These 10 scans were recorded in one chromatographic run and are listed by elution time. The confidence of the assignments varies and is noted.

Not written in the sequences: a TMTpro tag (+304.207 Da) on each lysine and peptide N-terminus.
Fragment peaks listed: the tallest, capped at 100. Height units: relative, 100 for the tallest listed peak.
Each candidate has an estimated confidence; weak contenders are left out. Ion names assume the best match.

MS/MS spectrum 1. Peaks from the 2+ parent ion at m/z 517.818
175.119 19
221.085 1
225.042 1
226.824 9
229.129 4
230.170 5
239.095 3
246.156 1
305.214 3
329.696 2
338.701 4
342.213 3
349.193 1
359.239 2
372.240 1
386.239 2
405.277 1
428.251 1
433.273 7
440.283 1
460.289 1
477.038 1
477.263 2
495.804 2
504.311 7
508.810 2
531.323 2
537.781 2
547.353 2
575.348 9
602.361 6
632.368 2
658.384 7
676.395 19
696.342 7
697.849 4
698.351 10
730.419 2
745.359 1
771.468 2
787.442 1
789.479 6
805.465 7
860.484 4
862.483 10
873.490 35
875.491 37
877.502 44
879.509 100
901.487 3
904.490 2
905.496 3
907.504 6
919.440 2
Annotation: y1 +R 175.119; y2 +A 246.156; y3 +L 359.239; y4 +T 460.289; y5 +A 531.323; y6 +A 602.361; b1 +Q 433.273; b2 +A 504.311; b3 +A 575.348; b4 +T 676.395; b5 +L 789.479; y2-NH3 229.129; y3-NH3 342.213; b4-H2O 658.384; b5-H2O 771.468; a1 405.277; a3 547.353; p-H2O²⁺ 508.810; intact tag 305.214
Sequence: QAATLAR
Match confidence: 0.99
Elemental formula: C38[13C]7H80N12[15N]2O13; Calculated mass: 1033.6205 Da; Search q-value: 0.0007; Neutral mass: 1033.621 Da; Residues whose order the peaks leave open: none

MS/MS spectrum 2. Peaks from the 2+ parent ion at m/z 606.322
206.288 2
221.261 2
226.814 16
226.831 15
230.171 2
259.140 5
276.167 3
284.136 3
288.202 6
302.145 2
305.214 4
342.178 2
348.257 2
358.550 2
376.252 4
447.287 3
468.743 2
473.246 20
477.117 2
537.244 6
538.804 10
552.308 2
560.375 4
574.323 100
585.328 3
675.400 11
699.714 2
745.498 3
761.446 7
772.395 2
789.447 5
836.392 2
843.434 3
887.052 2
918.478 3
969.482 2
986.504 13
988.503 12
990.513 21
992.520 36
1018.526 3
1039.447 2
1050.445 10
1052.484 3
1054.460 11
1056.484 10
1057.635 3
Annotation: y2 +TR 276.167; y4 +NM[Oxidation] 537.244; y7 +ALD 836.392; b1 +A 376.252; b2 +A 447.287; b3 +L 560.375; b4 +D 675.400; b5 +N 789.447; y2-NH3 259.140; y4-CH4SO 473.246; y7-CH4SO 772.395; b6-H2O 918.478; a1 348.257; a5 761.446; p-CH4SO²⁺ 574.323; intact tag 305.214
Sequence: AALDNM[Oxidation]TR
Match confidence: 0.90
Elemental formula: C43[13C]7H87N13[15N]2O17S; Calculated mass: 1210.6301 Da; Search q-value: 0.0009; Neutral mass: 1210.629 Da; Residues whose order the peaks leave open: T7-R8

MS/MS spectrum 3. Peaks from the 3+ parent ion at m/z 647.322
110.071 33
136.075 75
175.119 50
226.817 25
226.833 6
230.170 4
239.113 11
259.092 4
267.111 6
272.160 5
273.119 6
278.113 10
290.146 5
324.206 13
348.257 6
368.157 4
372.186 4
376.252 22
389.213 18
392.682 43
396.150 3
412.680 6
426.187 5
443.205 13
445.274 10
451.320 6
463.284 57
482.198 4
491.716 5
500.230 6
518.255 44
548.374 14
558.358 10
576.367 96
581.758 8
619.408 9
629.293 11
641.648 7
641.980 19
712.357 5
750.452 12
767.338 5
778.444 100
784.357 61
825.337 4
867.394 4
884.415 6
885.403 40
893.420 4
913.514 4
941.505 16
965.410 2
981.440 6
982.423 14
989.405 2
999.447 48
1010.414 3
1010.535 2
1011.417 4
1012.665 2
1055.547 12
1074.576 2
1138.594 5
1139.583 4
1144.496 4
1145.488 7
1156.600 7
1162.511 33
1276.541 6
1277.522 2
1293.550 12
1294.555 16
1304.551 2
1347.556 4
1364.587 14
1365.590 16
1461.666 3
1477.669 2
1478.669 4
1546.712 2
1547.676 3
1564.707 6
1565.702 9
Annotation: y1 +R 175.119; y2 +D 290.146; y3 +V 389.213; y4 +E 518.255; y6 +HE 784.357; y6²⁺ 392.682; y7 +T 885.403; y7²⁺ 443.205; y8 +N 999.447; y8²⁺ 500.230; y9 +Y 1162.511; y9²⁺ 581.758; y10 +M 1293.550; y11 +A 1364.587; y12 +L 1477.669; y13 +S 1564.707; b1 +A 376.252; b2 +S 463.284; b3 +L 576.367; b5 +AM 778.444; b6 +Y 941.505; b7 +N 1055.547; b8 +T 1156.600; y2-NH3 273.119; y3-NH3 372.186; y5-H2O 629.293; y6-NH3 767.338; y7-H2O 867.394; y8-H2O 981.440; y8-NH3 982.423; y8-NH3²⁺ 491.716; y9-H2O 1144.496; y9-NH3 1145.488; y11-NH3 1347.556; y13-NH3 1547.676; b2-H2O 445.274; b3-H2O 558.358; b8-H2O 1138.594; a1 348.257; a3 548.374; a5 750.452; a6 913.514; p-NH3³⁺ 641.648; int TH 239.113; int EE 259.092; int SLA 272.160; int YN 278.113; int THE 368.157; int HEE 396.150; int NTHE 482.198; imm. H 110.071; imm. Y 136.075; y10+i 1294.555; y11+i 1365.590; y12+i 1478.669; y13+i 1565.702
Sequence: ASLAMYNTHEEVDR
Match confidence: 0.50
Other contenders: ASIAMYNTHEEVDR, 0.50
The I/L forms fit the peaks equally well.
Neutral mass: 1938.944 Da

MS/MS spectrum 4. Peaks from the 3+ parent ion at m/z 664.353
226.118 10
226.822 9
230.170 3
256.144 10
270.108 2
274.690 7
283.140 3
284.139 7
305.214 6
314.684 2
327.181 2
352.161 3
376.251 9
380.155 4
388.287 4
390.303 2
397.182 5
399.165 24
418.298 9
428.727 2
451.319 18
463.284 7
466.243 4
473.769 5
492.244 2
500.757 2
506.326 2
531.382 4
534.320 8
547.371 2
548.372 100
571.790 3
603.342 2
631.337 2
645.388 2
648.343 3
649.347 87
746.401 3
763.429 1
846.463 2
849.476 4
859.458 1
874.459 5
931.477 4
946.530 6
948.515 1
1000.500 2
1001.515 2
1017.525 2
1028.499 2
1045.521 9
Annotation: y1 +K 451.319; y2 +P 548.372; y2²⁺ 274.690; y4 +WD 849.476; y5 +P 946.530; y5²⁺ 473.769; b1 +A 376.251; b2 +S 463.284; b3 +A 534.320; b4 +D 649.347; b5 +P 746.401; b6 +Q 874.459; b7 +G 931.477; b8 +N 1045.521; y3-H2O 645.388; b4-H2O 631.337; b8-NH3 1028.499; a3 506.326; a6 846.463; a8 1017.525; int PQ 226.118; int PW-CO 256.144; int PQG 283.140; int PW 284.139; int PQGN 397.182; int PWD 399.165; intact tag 305.214
Sequence: ASADPQGNPWDPK
Match confidence: 0.99
Elemental formula: C76[13C]14H137N19[15N]4O27; Calculated mass: 1990.0405 Da; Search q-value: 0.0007; Neutral mass: 1990.037 Da; Residues whose order the peaks leave open: W10-D11

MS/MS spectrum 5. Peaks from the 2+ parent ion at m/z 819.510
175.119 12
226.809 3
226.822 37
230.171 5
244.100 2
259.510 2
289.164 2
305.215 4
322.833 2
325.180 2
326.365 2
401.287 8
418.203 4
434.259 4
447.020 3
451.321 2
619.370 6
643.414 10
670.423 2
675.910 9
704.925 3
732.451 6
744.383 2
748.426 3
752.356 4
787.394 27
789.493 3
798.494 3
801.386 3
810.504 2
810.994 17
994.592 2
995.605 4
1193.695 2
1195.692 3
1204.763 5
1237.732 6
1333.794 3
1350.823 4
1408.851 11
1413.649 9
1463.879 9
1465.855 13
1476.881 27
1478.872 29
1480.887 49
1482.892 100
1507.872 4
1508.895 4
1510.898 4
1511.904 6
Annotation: y1 +R 175.119; y3 +LI 401.287; y5 +LE 643.414; y7 +KE 1204.763; b1 +E 434.259; b3 +KE 995.605; b5 +LE 1237.732; b5²⁺ 619.370; b6 +L 1350.823; b6²⁺ 675.910; b7²⁺ +I 732.451; b6-NH3 1333.794; p-H2O²⁺ 810.504; p-NH3²⁺ 810.994; intact tag 305.215
Sequence: EKELELIR
Match confidence: 0.95
Elemental formula: C61[13C]14H130N14[15N]4O21; Calculated mass: 1637.0009 Da; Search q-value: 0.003; Neutral mass: 1637.005 Da; Residues whose order the peaks leave open: K2-E3, L4-E5

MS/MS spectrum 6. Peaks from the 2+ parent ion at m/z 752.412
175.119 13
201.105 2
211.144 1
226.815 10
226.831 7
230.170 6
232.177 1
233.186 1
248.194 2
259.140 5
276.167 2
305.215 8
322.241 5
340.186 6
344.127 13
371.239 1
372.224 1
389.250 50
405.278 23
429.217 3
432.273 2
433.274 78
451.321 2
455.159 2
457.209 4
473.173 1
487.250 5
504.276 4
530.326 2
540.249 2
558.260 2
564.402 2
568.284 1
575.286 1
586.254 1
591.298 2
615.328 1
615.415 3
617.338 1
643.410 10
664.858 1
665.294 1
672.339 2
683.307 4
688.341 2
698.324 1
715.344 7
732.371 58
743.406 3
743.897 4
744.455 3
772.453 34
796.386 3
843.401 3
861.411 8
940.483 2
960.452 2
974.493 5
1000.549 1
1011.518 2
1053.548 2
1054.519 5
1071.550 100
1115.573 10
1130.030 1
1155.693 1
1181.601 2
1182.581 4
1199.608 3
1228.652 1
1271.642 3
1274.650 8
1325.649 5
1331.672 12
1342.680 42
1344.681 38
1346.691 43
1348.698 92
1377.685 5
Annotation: y1 +R 175.119; y2 +T 276.167; y3 +I 389.250; y4 +D 504.276; y6 +PM 732.371; y7 +E 861.411; y8 +L 974.493; y9 +P 1071.550; b1 +Q 433.274; b2 +P 530.326; b3 +L 643.410; b4 +E 772.453; b6 +PM 1000.549; b7 +D 1115.573; b8 +I 1228.652; y2-NH3 259.140; y3-H2O 371.239; y3-NH3 372.224; y4-NH3 487.250; y6-NH3 715.344; y7-H2O 843.401; y9-H2O 1053.548; y9-NH3 1054.519; a1 405.278; a3 615.415; a4 744.455; p-H2O²⁺ 743.406; p-NH3²⁺ 743.897; int PL 211.144; int PLE 340.186; int PMD 344.127; int PMDI 457.209; int EPMD 473.173; int PMDIT 558.260; int PLEPMD 683.307; intact tag 305.215
Sequence: QPLEPMDITR
Match confidence: 0.99
Elemental formula: C59[13C]7H111N15[15N]2O20S; Calculated mass: 1502.8088 Da; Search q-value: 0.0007; Neutral mass: 1502.809 Da; Residues whose order the peaks leave open: P5-M6

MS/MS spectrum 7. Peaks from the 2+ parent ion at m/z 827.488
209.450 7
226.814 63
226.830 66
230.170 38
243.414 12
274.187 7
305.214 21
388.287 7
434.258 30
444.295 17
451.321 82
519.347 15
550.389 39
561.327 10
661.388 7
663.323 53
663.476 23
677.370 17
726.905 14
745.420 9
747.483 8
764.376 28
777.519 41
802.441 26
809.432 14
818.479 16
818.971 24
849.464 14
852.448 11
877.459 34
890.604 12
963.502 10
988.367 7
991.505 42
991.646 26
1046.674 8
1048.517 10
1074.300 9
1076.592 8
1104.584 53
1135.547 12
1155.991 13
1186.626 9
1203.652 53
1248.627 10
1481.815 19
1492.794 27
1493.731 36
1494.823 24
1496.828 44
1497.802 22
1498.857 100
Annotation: y1 +K 451.321; y2 +V 550.389; y3 +L 663.476; y4 +N 777.519; y5 +I 890.604; y6 +T 991.646; b1 +E 434.258; b3 +ND 663.323; b4 +T 764.376; b5 +I 877.459; b6 +N 991.505; b7 +L 1104.584; b8 +V 1203.652; b8-NH3 1186.626; a5 849.464; a6 963.502; a7 1076.592; p-H2O²⁺ 818.479; p-NH3²⁺ 818.971; intact tag 305.214
Sequence: ENDTINLVK
Match confidence: 0.99
Elemental formula: C60[13C]14H126N14[15N]4O23; Calculated mass: 1652.9594 Da; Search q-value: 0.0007; Neutral mass: 1652.961 Da; Residues whose order the peaks leave open: N2-D3

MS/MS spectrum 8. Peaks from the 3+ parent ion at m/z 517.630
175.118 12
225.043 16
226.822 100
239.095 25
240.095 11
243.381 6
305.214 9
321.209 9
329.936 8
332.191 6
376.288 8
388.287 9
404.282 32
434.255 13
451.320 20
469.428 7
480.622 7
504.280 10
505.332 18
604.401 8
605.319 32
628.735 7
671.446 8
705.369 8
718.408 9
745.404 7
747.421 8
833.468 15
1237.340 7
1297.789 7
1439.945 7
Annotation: y1 +R 175.118; y4 +ETV 504.280; y5 +T 605.319; y6 +I 718.408; b1 +V 404.282; b2 +T 505.332; b3 +V 604.401; b5 +ND 833.468; a1 376.288; intact tag 305.214
Sequence: VTVNDITETVR
Match confidence: 0.99
Elemental formula: C60[13C]7H116N16[15N]2O23; Calculated mass: 1549.8636 Da; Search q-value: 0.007; Neutral mass: 1549.868 Da; Residues whose order the peaks leave open: N4-D5, E8-V10

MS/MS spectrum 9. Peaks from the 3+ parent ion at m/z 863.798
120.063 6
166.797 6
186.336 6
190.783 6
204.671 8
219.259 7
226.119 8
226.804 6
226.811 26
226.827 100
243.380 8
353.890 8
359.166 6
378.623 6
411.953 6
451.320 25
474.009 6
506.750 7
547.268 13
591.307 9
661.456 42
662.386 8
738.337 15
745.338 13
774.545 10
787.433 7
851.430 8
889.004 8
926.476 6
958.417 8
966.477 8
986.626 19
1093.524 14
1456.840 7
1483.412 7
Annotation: y1 +K 451.320; y3 +PL 661.456; y4 +I 774.545; y6 +PD 986.626; b3 +NGD 591.307; b4 +M[Oxidation] 738.337; b5 +L 851.430; b7 +NQ 1093.524
Sequence: NGDM[Oxidation]LNQPSTPQPDIPLK
Match confidence: 0.90
Elemental formula: C100[13C]14H187N25[15N]4O36S; Calculated mass: 2588.3765 Da; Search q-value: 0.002; Neutral mass: 2588.372 Da; Residues whose order the peaks leave open: N1-D3, N6-Q7, P8-Q12, P13-D14, P16-L17

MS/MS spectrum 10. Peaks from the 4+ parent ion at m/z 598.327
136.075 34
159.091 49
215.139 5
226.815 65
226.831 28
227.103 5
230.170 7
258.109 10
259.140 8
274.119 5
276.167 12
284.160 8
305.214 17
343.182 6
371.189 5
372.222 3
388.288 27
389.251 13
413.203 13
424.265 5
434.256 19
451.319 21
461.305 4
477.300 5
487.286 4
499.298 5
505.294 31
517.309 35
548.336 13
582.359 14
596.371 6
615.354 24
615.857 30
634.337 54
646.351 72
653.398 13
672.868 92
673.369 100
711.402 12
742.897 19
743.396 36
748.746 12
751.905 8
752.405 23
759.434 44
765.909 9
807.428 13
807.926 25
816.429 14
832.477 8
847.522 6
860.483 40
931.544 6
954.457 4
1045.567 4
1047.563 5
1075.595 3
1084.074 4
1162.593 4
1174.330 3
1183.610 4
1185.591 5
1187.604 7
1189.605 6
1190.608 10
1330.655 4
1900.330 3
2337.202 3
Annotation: y2 +TR 276.167; y3 +I 389.251; y4 +Q 517.309; y5 +E 646.351; y6 +I 759.434; y7 +T 860.483; b1 +E 434.256; b2 +A 505.294; b3 +E 634.337; b5²⁺ +YK 615.354; b6²⁺ +D 672.868; b7²⁺ +W 765.909; b8²⁺ +T 816.429; y2-NH3 259.140; y3-NH3 372.222; y4-H2O 499.298; b2-H2O 487.286; b8-H2O²⁺ 807.428; a2 477.300; int TI 215.139; int EQ 258.109; int IEQ 371.189; int KD 548.336; int YK 596.371; int YKD 711.402; imm. Y 136.075; imm. W 159.091; intact tag 305.214; b5²⁺+i 615.857; b6²⁺+i 673.369; b8-H2O²⁺+i 807.926
Sequence: EAEYKDWTIEQITR
Match confidence: 0.99
Elemental formula: C95[13C]14H170N22[15N]4O33; Calculated mass: 2389.2775 Da; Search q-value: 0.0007; Neutral mass: 2389.279 Da; Residues whose order the peaks leave open: Y4-K5, T13-R14

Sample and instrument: Cleavage enzyme: trypsin. Instrument: Orbitrap Fusion Lumos.